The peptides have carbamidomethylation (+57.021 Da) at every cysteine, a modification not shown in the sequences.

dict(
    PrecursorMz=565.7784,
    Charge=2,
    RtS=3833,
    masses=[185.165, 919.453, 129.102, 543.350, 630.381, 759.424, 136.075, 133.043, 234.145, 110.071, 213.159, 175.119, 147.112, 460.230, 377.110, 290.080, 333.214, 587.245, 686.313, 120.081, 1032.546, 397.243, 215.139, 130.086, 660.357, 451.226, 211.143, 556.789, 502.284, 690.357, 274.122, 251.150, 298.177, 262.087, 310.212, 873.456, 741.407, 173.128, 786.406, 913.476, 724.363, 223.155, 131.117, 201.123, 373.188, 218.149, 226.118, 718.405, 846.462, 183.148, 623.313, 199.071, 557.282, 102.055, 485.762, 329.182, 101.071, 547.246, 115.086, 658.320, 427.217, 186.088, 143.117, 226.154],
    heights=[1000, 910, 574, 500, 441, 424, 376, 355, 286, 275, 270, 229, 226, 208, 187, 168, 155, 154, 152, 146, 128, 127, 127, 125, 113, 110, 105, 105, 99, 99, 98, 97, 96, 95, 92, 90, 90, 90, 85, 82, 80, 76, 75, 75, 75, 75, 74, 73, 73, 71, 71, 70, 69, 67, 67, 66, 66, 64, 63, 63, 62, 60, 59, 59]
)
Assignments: 147.112 [y1], 218.149 [y2], 873.456 [y8], 485.762 [y9²⁺], 129.102 [y1-H2O], 130.086 [y1-NH3], 201.123 [y2-NH3], 329.182 [y3-NH3], 741.407 [y7-NH3], 133.043 [a1], 101.071 [imm Q]
Assignment: CPDDALLQAK
ID confidence: probable
Modifications: only the fixed ones | Formula: C47H79N13O17S | Calculated monoisotopic mass: 1129.5438 Da | Precursor mass error: -1.3 ppm | Share of listed intensity explained: 17% | Backbone bonds with an ion: 4 of 9 | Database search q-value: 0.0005 | Order taken from the database: D3-Q8

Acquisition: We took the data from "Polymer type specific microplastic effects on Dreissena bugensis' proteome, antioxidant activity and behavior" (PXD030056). The biological material was derived from Dreissena rostriformis bugensis. Experimental condition: material: digestive gland. The proteins were cleaved with trypsin. Measurements were performed with Q Exactive HF-X as the instrument.